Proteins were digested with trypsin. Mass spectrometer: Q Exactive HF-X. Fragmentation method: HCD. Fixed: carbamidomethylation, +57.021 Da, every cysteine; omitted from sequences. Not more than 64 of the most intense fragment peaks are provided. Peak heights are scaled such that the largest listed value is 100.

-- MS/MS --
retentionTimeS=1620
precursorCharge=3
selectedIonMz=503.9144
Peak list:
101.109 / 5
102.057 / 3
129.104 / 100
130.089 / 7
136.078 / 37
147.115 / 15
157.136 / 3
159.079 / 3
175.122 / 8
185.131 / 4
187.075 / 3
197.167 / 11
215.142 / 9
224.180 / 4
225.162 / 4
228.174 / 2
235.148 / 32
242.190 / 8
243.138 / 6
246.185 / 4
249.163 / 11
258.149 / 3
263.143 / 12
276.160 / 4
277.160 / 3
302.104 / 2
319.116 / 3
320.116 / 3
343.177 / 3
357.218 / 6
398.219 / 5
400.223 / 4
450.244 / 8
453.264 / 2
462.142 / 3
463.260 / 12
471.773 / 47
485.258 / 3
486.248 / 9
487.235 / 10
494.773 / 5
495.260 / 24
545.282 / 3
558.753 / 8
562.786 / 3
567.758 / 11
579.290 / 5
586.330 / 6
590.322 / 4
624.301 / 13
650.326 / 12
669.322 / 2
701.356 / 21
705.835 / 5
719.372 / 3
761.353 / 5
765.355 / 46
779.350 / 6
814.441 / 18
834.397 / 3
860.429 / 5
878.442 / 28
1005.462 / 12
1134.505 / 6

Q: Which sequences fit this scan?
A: {"VYIEGNDEGKEEK": "firm"}

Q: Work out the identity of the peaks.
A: {"101.11": "imm. K", "102.06": "imm. E", "129.10": "y(1)-H2O", "130.09": "y(1)-NH3", "136.08": "imm. Y", "147.12": "y(1)", "235.15": "a(2)", "258.15": "y(2)-H2O", "263.14": "b(2)", "276.16": "y(2)", "302.10": "int(DEG)", "558.75": "y(10)-H2O 2+", "567.76": "y(10) 2+", "590.32": "y(5)", "624.30": "y(11) 2+", "701.36": "y(6)-H2O", "705.84": "y(12) 2+", "719.37": "y(6)", "834.40": "y(7)", "1005.46": "y(9)", "1134.51": "y(10)"}
Another precursor seems to contribute: KLDAEGM[+15.9949]VK, 2+, precursor 503.77. Ions: b(2) 242.19, y(2) 246.19, b(3) 357.22, y(4) 450.24, y(5) 579.29, y(6) 650.33, y(7) 765.36, b(8) 860.43, y(8) 878.44